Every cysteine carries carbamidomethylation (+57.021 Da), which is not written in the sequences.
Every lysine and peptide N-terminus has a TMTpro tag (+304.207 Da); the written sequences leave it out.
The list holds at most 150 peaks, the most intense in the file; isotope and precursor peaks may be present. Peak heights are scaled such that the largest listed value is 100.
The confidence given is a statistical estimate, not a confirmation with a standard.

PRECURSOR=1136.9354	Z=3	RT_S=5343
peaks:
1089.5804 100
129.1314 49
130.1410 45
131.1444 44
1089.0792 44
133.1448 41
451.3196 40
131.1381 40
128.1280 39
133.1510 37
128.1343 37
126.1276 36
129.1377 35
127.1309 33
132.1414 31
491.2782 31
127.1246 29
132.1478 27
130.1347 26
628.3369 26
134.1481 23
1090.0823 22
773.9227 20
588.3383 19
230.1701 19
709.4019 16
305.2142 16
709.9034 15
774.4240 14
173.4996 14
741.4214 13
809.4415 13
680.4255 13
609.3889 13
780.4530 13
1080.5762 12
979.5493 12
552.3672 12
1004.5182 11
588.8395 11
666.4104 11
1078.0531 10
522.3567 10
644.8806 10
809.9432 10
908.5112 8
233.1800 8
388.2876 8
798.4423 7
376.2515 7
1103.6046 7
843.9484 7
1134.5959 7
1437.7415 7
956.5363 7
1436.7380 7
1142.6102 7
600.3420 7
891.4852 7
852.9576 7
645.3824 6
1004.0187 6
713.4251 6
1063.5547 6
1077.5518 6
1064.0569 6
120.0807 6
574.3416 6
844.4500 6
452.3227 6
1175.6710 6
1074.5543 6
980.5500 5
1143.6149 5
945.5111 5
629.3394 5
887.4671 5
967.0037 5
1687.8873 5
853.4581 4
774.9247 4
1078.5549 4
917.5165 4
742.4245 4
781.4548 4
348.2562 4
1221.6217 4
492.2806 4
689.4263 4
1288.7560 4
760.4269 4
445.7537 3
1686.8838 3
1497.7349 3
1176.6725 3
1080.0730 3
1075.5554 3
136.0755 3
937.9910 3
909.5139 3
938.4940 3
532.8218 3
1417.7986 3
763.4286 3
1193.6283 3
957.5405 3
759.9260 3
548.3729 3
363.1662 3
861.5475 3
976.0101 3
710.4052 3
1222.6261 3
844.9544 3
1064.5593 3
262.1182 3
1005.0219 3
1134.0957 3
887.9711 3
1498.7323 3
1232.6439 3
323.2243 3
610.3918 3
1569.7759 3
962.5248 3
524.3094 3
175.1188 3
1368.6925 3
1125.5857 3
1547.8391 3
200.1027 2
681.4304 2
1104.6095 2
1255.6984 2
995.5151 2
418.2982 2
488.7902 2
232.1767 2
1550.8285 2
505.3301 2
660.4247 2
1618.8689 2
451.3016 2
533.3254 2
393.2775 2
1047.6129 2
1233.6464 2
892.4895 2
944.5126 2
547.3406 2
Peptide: RVESISAQLEEASSTGGFLYAQNNTK (prob. 98%)
Chemical formula: C135[13C]14H240N36[15N]4O50 | Mass error: +0.8 ppm | Explained intensity: 66% | Bonds covered: 18 of 25 | From protein: Kv channel-interacting protein 4 (Kcnip4, Q99MG9) | Measured neutral mass: 3407.784 Da | Order not shown by the fragments: R1-E3, S4-S6, S14-G17
Assignments: immonium F 120.0807; tag reporter 126.1276; tag reporter 127.1246; tag reporter 127.1309; tag reporter 128.1280; tag reporter 128.1343; tag reporter 129.1314; tag reporter 129.1377; tag reporter 130.1347; tag reporter 130.1410; tag reporter 131.1381; tag reporter 131.1444; tag reporter 132.1414; tag reporter 132.1478; tag reporter 133.1448; tag reporter 133.1510; tag reporter 134.1481; immonium Y 136.0755; int(GGF) 262.1182; cleaved tag 305.2142; int(YAQ) 363.1662; y5-H2O^2 445.7537; y1 451.3196; y1 M+1 452.3227; b6^2 488.7902; b7^2 524.3094; y2 552.3672; b8^2 588.3383; b8^2 M+1 588.8395; b9^2 644.8806; b9^2 M+1 645.3824; y3 666.4104; b3 689.4263; b10^2 709.4019; b10^2 M+1 709.9034; b10^2 M+2 710.4052; y4-NH3 763.4286; b11^2 773.9227; b11^2 M+1 774.4240; b11^2 M+2 774.9247; y4 780.4530; y4 M+1 781.4548; b12^2 809.4415; b12^2 M+1 809.9432; b13-H2O^2 843.9484; b13-H2O^2 M+1 844.4500; b13-H2O^2 M+2 844.9544; b13^2 852.9576; b13^2 M+1 853.4581; b14-H2O^2 887.4671; b14-H2O^2 M+1 887.9711; y5-NH3 891.4852; y5-NH3 M+1 892.4895; y5 908.5112; y5 M+1 909.5139; b15-H2O^2 937.9910; b15-H2O^2 M+1 938.4940; y6-NH3 962.5248; b16-NH3^2 967.0037; y6 979.5493; y6 M+1 980.5500; b17^2 1004.0187; b17^2 M+1 1004.5182; b17^2 M+2 1005.0219; b7 1047.6129; b18^2 1077.5518; b18^2 M+1 1078.0531; b18^2 M+2 1078.5549; y7-NH3 1125.5857; b19^2 1134.0957; b19^2 M+1 1134.5959; y7 1142.6102; y7 M+1 1143.6149; b8 1175.6710; b8 M+1 1176.6725; y8 1255.6984; b9 1288.7560; b10 1417.7986; b13-H2O 1686.8838; b13-NH3 1687.8873

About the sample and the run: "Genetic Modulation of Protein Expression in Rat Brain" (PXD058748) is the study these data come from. The origin of the sample is Rattus norvegicus. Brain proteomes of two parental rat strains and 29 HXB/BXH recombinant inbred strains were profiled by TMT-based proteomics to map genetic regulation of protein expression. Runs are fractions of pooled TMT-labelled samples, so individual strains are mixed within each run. Conditions of this sample: material: whole brain. The proteins had been digested by trypsin. Fragment spectra were generated by HCD and measured on Orbitrap Fusion.